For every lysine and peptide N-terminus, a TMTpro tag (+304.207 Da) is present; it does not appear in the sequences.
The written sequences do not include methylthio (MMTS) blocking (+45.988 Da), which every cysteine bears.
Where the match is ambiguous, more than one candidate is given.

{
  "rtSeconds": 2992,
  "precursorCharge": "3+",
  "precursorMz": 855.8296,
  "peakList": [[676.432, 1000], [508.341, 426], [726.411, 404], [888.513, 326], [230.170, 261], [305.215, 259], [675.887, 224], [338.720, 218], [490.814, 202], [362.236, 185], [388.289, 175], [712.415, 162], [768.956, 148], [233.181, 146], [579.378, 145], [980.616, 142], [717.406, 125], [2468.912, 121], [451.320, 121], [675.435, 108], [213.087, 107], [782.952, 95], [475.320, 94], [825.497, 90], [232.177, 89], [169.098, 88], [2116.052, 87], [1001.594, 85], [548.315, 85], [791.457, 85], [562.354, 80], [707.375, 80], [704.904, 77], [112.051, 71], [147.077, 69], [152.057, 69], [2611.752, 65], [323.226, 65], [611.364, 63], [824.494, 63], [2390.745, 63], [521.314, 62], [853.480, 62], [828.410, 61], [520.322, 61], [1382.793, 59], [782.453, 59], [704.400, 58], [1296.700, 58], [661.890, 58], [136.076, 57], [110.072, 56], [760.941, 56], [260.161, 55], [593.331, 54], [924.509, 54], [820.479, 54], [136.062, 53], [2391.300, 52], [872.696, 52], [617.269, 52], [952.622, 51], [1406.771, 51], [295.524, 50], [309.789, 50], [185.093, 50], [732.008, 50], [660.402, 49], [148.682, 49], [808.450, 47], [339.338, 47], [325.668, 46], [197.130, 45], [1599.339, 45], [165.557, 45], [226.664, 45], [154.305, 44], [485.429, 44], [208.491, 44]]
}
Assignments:
169.098  int PA
185.093  int PD-CO
213.087  int PD
305.215  tag ion
338.720  y4(2+)
362.236  b1
451.320  y1
490.814  b3(2+)
508.341  y2
520.322  a2
548.315  b2
562.354  y3-NH3
579.378  y3
611.364  b6(2+)
675.887  b7(2+)
676.432  y4
717.406  b8-H2O(2+)
726.411  b8(2+)
782.952  b9(2+)
791.457  y5
888.513  y6
952.622  a3
980.616  b3
1001.594  y7
Suggested sequence: GWKPGSETIIPDPAGK, probability 99%
Modified residues: only the fixed ones | Intensity explained: 54% | Protein: Peroxiredoxin-4 (PRDX4, Q13162) | Residues: 248-263 | Organism: Homo sapiens | Precursor neutral mass: 2564.467 Da | Termini: one end was not made by the enzyme | Stretches of unproven order: P4-S6

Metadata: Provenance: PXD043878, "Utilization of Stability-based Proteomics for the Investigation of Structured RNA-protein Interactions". Source organism: Homo sapiens. Digestion enzyme: trypsin. How were the spectra acquired? On Orbitrap Exploris 480, using HCD.